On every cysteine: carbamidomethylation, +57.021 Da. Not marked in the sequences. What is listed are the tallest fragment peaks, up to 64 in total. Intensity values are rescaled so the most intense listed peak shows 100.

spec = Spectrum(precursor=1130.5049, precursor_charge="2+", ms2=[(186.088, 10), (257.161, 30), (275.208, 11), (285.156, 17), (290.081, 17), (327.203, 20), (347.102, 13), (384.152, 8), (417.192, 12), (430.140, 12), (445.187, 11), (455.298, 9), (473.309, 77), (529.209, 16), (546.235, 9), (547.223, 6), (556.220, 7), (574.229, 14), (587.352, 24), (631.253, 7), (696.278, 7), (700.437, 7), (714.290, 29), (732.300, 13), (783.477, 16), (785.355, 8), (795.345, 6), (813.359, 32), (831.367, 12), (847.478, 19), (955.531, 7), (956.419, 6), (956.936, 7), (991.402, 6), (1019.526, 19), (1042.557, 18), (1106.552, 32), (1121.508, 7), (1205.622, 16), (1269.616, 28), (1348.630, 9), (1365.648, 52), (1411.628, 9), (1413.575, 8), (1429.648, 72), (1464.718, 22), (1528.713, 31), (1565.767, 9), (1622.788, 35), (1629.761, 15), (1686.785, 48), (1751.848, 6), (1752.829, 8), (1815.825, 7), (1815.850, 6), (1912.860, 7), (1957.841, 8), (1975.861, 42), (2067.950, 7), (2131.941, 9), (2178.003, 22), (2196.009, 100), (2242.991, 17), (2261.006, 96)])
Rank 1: AGGVCEGTVCYSGDM[Oxidation]LNPTKK
Certainty: firm
Modifications: oxidation on M15
Molecular formula: C92H150N26O34S3
Monoisotopic mass: 2258.9970 Da
Precursor mass error: -0.8 ppm
Intensity explained: 71%
Backbone bonds with an ion: 16 of 20
Source protein: Pyruvate carboxylase (SMACR_05967, A0A8S8ZUM7)
Location: 669-689
Residues whose order the peaks leave open: A1-G2, G13-D14, P18-T19
Annotated peaks:
b3: 186.088
a4: 257.161
y2: 275.208
b4: 285.156
internal CE: 290.081
internal PTK: 327.203
internal CEG: 347.102
a5: 417.192
b5: 445.187
y4-18: 455.298
y4: 473.309
a6: 546.235
b6-18: 556.220
b6: 574.229
y5: 587.352
b7: 631.253
y6: 700.437
b8-18: 714.290
b8: 732.300
y7-64: 783.477
b9-18: 813.359
b9: 831.367
y7: 847.478
b10: 991.402
y9: 1019.526
y10-64: 1042.557
y10: 1106.552
precursor-18^2+: 1121.508
y11-64: 1205.622
y11: 1269.616
y12-64: 1365.648
y12-18: 1411.628
y12: 1429.648
y13-64: 1464.718
y13: 1528.713
y14-64: 1565.767
y15-64: 1622.788
y14: 1629.761
y15: 1686.785
y16: 1815.825
y17-18: 1957.841
y17: 1975.861
y19-64: 2067.950
y19: 2131.941

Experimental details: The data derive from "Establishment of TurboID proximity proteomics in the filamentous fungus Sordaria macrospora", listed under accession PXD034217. Sample organism: Sordaria macrospora. Sample details: material: mycelium; medium: Sordaria Westergaard's medium with 50 nM biotin and 40 mg/L arginine; time: 4 days growth; treatment: biotin boost 10 µM, 30 min; extract: biotin affinity purification (Strep-Tactin). The digest was prepared with trypsin. The spectra were recorded on Q Exactive HF. Peaks come from MaxQuant's processed lists, in which most multiply charged fragments are given as 1+.